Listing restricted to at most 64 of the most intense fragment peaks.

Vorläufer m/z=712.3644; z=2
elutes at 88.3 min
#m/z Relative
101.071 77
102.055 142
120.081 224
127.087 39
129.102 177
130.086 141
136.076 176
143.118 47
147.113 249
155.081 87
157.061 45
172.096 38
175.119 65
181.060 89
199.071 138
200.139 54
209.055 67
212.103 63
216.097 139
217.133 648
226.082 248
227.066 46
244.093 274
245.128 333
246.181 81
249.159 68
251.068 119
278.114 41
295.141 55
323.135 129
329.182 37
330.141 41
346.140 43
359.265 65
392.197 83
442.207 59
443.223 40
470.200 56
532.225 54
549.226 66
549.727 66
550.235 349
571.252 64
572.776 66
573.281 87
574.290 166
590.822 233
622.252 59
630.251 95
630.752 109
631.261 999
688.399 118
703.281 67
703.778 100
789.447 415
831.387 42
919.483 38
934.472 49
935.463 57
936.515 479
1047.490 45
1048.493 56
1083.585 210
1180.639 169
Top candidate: ENPFFTNSQLVK
Match confidence: very strong, 99%
PTMs: none
Formula: C65H98N16O20
Intensity explained: 45%
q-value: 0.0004
Species: Chlorella vulgaris
Measured neutral mass: 1422.714 Da
Peaks accounted for: y1 at 147.113; y2 at 246.181; y3 at 359.265; y6 at 688.399; y7 at 789.447; y8 at 936.515; y9 at 1083.585; y10 at 1180.639; y10(2+) at 590.822; b2 at 244.093; y1-H2O at 129.102; y1-NH3 at 130.086; y8-NH3 at 919.483; b2-H2O at 226.082; b2-NH3 at 227.066; b3-H2O at 323.135; b4-H2O at 470.200; a1 at 102.055; a2 at 216.097; internal SQL at 329.182; internal NSQ at 330.141; internal PFF at 392.197; internal NSQL at 443.223; immonium Q at 101.071; immonium F at 120.081

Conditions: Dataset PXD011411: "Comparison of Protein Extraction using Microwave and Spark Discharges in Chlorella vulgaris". Sampled organism(s): Chlorella vulgaris. Recorded for this sample: material: whole cells; treatment: spark discharge; extract: pellet; time: directly processed. Digest: trypsin. Instrument: Q Exactive; fragmentation: HCD.